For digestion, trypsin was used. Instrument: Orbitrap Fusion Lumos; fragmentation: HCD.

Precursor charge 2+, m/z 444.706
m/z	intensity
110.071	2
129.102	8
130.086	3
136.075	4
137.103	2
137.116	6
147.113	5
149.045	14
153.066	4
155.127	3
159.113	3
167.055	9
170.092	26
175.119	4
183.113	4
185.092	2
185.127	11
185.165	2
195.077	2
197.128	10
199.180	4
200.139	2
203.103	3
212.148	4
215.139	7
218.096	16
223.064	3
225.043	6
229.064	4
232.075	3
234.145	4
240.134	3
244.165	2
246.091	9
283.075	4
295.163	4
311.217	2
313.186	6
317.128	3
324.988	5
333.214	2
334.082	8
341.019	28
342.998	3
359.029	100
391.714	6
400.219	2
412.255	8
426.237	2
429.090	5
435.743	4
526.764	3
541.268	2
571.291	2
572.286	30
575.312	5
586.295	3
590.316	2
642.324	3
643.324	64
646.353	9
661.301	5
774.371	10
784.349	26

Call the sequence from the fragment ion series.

At charge 2+, a precursor m/z of 444.706 gives a neutral mass of 887.397 Da.

Reading the y ions from the C-terminus, with water plus a proton (19.018) as the start:
y1 185.127: +166.109 = R(+10.01)
y2 313.186: +128.059 = Q
y3 412.255: +99.069 = V
y4 572.286: +160.031 = C(+57.02)
y5 643.324: +71.038 = A
y6 774.371: +131.047 = M
Final y -> MH+: 114.03 = N

From the N-terminus, the b series, with one proton (1.007) as its origin:
b2 246.091: +245.084 = a mass that would fit M + N
b3 317.128: +71.037 = A

Match: NMAC(cam)VQR(+10), calculated mass 887.398 Da.

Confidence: almost certain
What each peak is: 185.13 y(1), 218.10 a(2), 229.06 b(2)-NH3, 246.09 b(2), 313.19 y(2), 317.13 b(3), 412.26 y(3), 572.29 y(4), 643.32 y(5), 774.37 y(6)